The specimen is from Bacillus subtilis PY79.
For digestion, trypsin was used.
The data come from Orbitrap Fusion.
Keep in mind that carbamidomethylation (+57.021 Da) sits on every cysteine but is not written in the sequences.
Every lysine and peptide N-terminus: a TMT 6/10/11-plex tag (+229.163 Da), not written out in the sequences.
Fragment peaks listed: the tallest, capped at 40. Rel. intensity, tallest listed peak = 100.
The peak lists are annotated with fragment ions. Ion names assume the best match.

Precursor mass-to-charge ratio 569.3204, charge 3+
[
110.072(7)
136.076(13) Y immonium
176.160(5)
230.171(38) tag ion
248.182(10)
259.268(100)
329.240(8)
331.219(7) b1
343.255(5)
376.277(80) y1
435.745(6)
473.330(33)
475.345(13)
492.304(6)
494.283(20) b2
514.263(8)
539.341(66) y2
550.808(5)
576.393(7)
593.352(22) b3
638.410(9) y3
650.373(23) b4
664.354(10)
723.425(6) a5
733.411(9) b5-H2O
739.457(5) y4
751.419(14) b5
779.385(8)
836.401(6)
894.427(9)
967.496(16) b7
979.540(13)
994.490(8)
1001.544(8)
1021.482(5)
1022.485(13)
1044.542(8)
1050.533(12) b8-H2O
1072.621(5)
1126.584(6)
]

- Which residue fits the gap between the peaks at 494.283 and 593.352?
  The spacing of 99.069 matches valine (V), whose residue mass is 99.068.

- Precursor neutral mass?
  The expression (m/z − 1.00728) × 3 evaluates to 1704.939 Da.

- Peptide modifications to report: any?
  None to report.

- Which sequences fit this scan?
  TYVGTTDTVYK
Match probability: 99%

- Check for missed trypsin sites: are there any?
  There are none.